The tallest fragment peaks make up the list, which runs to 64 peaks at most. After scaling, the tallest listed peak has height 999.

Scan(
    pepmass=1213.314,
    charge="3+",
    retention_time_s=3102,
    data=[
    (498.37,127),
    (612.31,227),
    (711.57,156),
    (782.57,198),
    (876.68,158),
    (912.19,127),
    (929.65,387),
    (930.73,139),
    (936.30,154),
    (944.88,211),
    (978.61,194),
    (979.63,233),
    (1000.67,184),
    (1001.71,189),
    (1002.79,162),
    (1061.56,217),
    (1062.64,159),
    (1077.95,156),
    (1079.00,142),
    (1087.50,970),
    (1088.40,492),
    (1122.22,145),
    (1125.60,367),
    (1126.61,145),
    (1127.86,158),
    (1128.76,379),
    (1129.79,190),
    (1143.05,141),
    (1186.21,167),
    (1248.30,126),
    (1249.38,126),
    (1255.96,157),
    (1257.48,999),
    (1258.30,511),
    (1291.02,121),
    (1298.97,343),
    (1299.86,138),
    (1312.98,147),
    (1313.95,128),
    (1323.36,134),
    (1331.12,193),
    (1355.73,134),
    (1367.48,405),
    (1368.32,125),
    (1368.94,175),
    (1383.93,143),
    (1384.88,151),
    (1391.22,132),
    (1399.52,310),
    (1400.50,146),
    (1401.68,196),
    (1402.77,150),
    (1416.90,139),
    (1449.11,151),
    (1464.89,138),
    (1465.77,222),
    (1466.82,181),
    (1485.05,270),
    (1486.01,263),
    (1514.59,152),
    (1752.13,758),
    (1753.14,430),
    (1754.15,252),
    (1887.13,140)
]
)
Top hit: VIGTLEEVHM[+15.9949]PQN[+0.9840]GINHPGITALAQAFAVNPLLR (more likely than not, 80%) or VIGTLEEVHM[+15.9949]PQNGIN[+0.9840]HPGITALAQAFAVNPLLR (less likely, 15%)
The site of the modification is ambiguous.
From protein: Ran GTPase-activating protein 1 (RANGAP1, P46060) | Position in protein: 206-239 | Neutral mass: 3636.920 Da
Explained peaks for the first candidate: 498.37 is y4; 711.57 is y6; 782.57 is y7; 876.68 is y17(2+); 929.65 is y8; 930.73 is y8 13C; 936.30 is y18-H2O(2+); 978.61 is b9; 1000.67 is y9; 1077.95 is b20(2+); 1087.50 is y21(2+); 1125.60 is b10; 1126.61 is b10 13C; 1128.76 is y10; 1129.79 is y10 13C; 1248.30 is y24-H2O(2+); 1255.96 is b24(2+); 1257.48 is y24(2+); 1312.98 is y12; 1313.95 is y12 13C; 1331.12 is y25(2+); 1383.93 is y13; 1384.88 is y13 13C; 1399.52 is y26(2+); 1449.11 is y27(2+); 1465.77 is b13; 1466.82 is b13 13C; 1485.05 is y14; 1486.01 is y14 13C; 1752.13 is y17; 1753.14 is y17 13C; 1887.13 is b17

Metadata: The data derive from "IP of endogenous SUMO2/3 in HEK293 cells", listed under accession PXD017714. Sample species: Homo sapiens. Proteins were subjected to digestion with trypsin. Spectra from LTQ Orbitrap Elite, fragmentation method CID. Low-resolution MS/MS; allow 0.5 m/z on fragment masses.